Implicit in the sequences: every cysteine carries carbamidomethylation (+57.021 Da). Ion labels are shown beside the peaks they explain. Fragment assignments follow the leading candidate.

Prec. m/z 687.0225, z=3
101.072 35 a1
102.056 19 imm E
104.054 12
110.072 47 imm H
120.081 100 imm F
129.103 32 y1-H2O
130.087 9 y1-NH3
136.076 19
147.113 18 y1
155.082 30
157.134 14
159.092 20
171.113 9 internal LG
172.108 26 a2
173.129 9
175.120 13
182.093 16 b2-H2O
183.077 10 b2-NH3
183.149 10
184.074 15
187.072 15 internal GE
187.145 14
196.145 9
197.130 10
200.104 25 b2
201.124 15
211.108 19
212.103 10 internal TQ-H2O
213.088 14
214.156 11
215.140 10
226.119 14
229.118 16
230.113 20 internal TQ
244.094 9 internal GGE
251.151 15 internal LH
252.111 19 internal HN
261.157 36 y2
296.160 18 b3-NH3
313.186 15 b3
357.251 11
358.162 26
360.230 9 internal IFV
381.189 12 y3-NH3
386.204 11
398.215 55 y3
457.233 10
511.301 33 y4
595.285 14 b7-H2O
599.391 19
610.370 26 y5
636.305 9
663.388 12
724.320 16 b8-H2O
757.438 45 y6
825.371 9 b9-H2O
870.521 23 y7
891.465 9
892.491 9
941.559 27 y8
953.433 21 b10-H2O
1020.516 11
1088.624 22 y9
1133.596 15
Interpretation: QALGGGEETQFAIFVLHNK
Est. probability: 0.99
Mods: none
Formula: C93H143N25O28
Calculated monoisotopic mass: 2058.0534 Da
Intensity explained: 66%
Bonds covered: 11 of 18
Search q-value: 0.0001
Protein: Xanthine phosphoribosyltransferase 1 (NCU05542, Q7S721)
Position in protein: 134-152
Precursor neutral mass: 2058.046 Da
Residues whose order the peaks leave open: Q1-A2, G4-Q10

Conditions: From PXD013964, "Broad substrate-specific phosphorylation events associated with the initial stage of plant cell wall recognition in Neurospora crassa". The sample material stems from Neurospora crassa. Recorded for this sample: strain: FGSC 2489; genotype: wild type; medium: Vogel's salts, pre-grown on 2% sucrose; treatment: D-xylose; dose: 2 mM; time: 2 minute. The proteins underwent trypsin digestion. Acquired on Q Exactive.